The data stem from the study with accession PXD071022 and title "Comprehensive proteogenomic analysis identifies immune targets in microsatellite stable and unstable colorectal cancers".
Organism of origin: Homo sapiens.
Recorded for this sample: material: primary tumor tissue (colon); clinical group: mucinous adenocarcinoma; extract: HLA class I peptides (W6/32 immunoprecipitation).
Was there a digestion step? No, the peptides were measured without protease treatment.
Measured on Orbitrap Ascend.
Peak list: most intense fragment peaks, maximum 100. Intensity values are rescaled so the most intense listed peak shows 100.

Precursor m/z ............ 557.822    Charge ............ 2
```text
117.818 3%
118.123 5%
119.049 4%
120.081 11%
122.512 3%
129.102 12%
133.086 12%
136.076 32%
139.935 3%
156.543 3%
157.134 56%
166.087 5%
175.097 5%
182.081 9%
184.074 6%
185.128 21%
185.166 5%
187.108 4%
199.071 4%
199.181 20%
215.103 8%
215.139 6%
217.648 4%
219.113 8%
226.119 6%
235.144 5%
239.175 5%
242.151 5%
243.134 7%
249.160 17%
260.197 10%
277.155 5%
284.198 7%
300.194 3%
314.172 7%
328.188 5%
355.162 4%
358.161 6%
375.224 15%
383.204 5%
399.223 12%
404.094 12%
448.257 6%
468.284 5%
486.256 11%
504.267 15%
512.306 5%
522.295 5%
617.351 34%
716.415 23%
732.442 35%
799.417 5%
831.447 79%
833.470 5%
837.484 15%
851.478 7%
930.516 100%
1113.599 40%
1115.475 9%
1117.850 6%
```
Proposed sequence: ALVDVLEDKL
Conf.: 0.50
Also possible: ALVDVIEDKL, 0.50
Matched peaks, assuming the first: 260.197 -> y2, 375.224 -> y3, 504.267 -> y4, 617.351 -> y5, 716.415 -> y6, 831.447 -> y7, 930.516 -> y8, 185.128 -> b2, 284.198 -> b3, 399.223 -> b4, 486.256 -> y4-H2O, 157.134 -> a2, 187.108 -> internal VD-CO, 215.103 -> internal VD, 215.139 -> internal LE-CO, 243.134 -> internal LE, 314.172 -> internal VDV, 328.188 -> internal LVD, 358.161 -> internal LED